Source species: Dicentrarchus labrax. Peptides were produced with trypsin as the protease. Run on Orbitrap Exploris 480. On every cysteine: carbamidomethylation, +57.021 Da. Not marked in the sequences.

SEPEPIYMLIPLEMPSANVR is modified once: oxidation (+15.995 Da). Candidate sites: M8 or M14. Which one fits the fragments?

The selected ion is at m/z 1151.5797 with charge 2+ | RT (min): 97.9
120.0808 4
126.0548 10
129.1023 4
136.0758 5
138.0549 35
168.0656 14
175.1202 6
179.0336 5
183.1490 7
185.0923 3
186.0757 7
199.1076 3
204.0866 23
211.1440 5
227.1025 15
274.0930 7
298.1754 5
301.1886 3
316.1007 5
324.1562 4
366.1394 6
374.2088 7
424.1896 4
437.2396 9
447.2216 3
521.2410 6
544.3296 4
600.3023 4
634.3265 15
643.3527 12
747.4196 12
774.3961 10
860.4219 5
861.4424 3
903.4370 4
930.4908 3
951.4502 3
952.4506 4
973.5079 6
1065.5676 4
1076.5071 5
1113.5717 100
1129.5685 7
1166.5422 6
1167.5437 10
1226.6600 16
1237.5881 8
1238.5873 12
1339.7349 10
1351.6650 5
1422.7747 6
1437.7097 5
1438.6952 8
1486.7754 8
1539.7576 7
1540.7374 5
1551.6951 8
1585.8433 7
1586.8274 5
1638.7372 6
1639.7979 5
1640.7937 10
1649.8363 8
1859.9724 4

Checked against y10 at 1113.5717, y11 at 1226.6600 and y12 at 1339.7349: M8 fits, no fit for M14. Result: site M8, SEPEPIYM[Oxidation]LIPLEMPSANVR.

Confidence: confident
Assigned peaks: [(175.1202, "y1"), (643.3527, "y6"), (774.3961, "y7"), (903.4370, "y8"), (1113.5717, "y10"), (1226.6600, "y11"), (1339.7349, "y12"), (1486.7754, "y13"), (1649.8363, "y14"), (1859.9724, "y16"), (930.4908, "y16++"), (1076.5071, "b9"), (1422.7747, "y13-CH4SO"), (1585.8433, "y14-CH4SO"), (324.1562, "int. PEP"), (374.2088, "int. PIY"), (424.1896, "int. IYM[Oxidation]"), (437.2396, "int. PEPI"), (521.2410, "int. PIYM[Oxidation]"), (600.3023, "int. PEPIY"), (634.3265, "int. PIYM[Oxidation]L"), (136.0758, "imm Y")]